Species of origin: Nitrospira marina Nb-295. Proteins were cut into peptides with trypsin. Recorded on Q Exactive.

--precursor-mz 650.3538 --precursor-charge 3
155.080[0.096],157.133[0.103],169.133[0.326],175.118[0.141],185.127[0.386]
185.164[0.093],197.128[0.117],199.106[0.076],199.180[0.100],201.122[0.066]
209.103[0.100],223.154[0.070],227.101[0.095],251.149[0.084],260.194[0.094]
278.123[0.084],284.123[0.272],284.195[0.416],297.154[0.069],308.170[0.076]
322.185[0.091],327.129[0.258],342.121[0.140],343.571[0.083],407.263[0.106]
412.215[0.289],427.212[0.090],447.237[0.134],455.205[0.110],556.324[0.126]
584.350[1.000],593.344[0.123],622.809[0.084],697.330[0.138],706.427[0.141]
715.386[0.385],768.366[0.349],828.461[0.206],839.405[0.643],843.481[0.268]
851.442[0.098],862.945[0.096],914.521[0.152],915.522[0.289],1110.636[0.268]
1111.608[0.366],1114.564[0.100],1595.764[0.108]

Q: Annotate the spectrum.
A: 260.194 = y2 | 407.263 = y3 | 593.344 = y4 | 706.427 = y5 | 843.481 = y6 | 914.521 = y7 | 1110.636 = y9 | 342.121 = b3 | 455.205 = b4 | 697.330 = b6 | 768.366 = b7 | 839.405 = b8 | 278.123 = b3-64 | 427.212 = a4 | 308.170 = int. GHI | 322.185 = int. AHI | 447.237 = int. IWF

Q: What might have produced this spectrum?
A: M(+15.99)GHIELAAPVAHIWFLK
Est. probability: 0.98

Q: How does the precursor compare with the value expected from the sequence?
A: Error +0.1 ppm vs. calculated m/z 650.3537.

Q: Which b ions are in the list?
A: b3, b4, b6, b7 and b8.

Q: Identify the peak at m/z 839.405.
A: Peak m/z 839.405 -> b8: the first 8 residues (MGHIELAA), charge 1+.

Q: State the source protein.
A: DNA-directed RNA polymerase subunit beta' (rpoC, A0A0K2G9J9, Nitrospira moscoviensis), residues 102 to 118; it is shared, with other genes numbering 1.